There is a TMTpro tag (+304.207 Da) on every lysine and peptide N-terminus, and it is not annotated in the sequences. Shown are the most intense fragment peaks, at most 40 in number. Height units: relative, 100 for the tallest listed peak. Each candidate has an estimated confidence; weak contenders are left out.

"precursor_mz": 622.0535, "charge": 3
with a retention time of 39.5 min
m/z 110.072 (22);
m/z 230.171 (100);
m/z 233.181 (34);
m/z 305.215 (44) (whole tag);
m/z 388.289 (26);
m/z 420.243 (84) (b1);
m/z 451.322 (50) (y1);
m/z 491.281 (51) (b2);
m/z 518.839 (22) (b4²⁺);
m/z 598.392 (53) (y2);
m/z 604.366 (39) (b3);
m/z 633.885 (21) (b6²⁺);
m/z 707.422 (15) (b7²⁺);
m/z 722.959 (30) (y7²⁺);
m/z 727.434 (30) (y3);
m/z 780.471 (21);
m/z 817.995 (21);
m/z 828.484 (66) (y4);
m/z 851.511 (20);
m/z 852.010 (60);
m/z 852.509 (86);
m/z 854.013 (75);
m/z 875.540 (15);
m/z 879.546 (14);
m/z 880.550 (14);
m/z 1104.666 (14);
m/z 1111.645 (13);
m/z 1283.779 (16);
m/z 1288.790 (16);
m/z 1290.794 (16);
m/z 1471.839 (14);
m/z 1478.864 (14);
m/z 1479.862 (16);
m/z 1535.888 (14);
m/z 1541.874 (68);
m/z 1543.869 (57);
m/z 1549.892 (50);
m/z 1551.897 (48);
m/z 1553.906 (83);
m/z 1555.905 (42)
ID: DALKTEFK - 0.99
PTMs: only the fixed ones | Molecular formula: C67[13C]21H145N13[15N]6O23 | Calculated mass: 1863.1287 Da | Error: +5.3 ppm | Matched intensity: 34% | Bond coverage: 7 of 7 | Protein match: ATP synthase F(1) complex subunit epsilon, mitochondrial (Atp5f1e, P56382) | Location: 25-32 | Taxon: Mus musculus | Measured neutral mass: 1863.139 Da | Order not shown by the fragments: none

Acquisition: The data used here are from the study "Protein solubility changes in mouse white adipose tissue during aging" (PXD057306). Sampled organism(s): Mus musculus. The study examines how protein solubility (the insoluble proteome) changes in mouse white adipose tissue with aging. Soluble and insoluble tissue fractions were labeled with 18-plex TMT, pooled into one mix, and analyzed as a series of basic pH reverse phase fractions. The sample: run type: fraction series; material: white adipose tissue; fraction: basic pH reverse phase fraction 34. Peptides were generated by digestion with trypsin. Instrument: Q Exactive HF; fragmentation: HCD.